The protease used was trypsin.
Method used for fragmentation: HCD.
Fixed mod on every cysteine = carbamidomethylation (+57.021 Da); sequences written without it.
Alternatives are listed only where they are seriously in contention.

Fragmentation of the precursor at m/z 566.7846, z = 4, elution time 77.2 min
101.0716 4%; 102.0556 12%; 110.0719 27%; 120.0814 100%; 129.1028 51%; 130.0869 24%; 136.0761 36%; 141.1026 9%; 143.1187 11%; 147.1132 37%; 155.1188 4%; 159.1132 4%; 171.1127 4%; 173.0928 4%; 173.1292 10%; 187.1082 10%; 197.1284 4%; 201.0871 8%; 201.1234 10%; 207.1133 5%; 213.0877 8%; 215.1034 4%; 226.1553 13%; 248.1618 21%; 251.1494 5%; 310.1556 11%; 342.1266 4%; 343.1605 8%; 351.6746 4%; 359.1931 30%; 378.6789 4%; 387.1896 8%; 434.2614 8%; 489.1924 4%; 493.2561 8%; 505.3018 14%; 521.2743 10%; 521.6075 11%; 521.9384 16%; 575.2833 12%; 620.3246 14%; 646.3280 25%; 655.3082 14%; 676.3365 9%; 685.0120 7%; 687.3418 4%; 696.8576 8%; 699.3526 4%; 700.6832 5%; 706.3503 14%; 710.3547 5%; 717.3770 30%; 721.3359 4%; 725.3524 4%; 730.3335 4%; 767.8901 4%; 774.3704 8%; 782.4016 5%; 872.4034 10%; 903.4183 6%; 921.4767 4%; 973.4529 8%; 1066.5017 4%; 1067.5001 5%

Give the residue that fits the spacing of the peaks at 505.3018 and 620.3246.
The difference is 115.0228, which corresponds to aspartate (D), residue mass 115.0269.

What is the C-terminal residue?
Lysine, i.e. K.

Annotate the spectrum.
y1 (147.1132) | y2 (248.1618) | y4 (434.2614) | y5 (505.3018) | y6 (620.3246) | y7 (717.3770) | y7(2+) (359.1931) | y10 (1066.5017) | y12(2+) (646.3280) | y13(2+) (696.8576) | y15(2+) (767.8901) | y19(3+) (687.3418) | y20(3+) (706.3503) | b4 (489.1924) | b6 (730.3335) | b8 (872.4034) | b9 (973.4529) | b14(2+) (774.3704) | y1-H2O (129.1028) | y1-NH3 (130.0869) | int. SV-CO (159.1132) | int. AT (173.0928) | int. VT-CO (173.1292) | int. SV (187.1082) | int. VT (201.1234) | int. PD (213.0877) | int. PK (226.1553) | int. HL (251.1494) | int. PKGYE (575.2833) | imm. Q (101.0716) | imm. E (102.0556) | imm. H (110.0719) | imm. F (120.0814) | imm. Y (136.0761) | y10 iso1 (1067.5001)

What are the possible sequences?
FGM[+15.9949]HLQAATPKGYEPDASVTK 0.99

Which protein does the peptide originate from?
Ornithine transcarbamylase, mitochondrial (OTC, P00480), residues 211 to 231.

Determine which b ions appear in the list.
b4, b6, b8, b9 and b14.

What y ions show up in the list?
y1, y2, y4, y5, y6, y7, y10, y12, y13, y15, y19 and y20.